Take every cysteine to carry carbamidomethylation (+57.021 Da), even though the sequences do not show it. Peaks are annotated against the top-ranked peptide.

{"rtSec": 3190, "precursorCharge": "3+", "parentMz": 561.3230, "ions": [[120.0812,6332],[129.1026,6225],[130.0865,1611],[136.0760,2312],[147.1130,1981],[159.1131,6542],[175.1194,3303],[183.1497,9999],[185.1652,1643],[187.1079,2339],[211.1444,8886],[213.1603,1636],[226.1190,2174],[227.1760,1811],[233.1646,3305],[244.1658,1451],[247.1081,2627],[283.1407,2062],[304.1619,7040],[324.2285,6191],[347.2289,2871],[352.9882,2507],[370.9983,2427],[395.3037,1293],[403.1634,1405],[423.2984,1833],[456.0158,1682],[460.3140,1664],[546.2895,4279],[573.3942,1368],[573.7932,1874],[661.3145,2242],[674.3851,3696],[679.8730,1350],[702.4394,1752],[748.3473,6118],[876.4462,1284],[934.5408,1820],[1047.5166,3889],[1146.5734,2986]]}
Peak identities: {"y1 +R": 175.1194, "y2 +E": 304.1619, "y4 +LE": 546.2895, "y5 +D": 661.3145, "y6 +S": 748.3473, "y7 +K": 876.4462, "y9 +GN": 1047.5166, "y10 +V": 1146.5734, "y10++": 573.7932, "y12++ +LV": 679.8730, "b2 +IP": 211.1444, "b3 +L": 324.2285, "a2": 183.1497, "int LV-CO": 185.1652, "int LV": 213.1603, "int LL": 227.1760, "int PLLV": 423.2984}
Proposed sequence: IPLLVVGNKSDLEER
Estimated confidence: 99%
Modifications: none; Theoretical neutral mass: 1680.9410 Da; Bonds covered: 10 of 14; Source protein: Ras-related protein Ral-B (RALB, P11234); Residues: 121-135; Measured neutral mass: 1680.947 Da

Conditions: Sample: Homo sapiens. Protease used: trypsin. The experiment used HCD for fragmentation.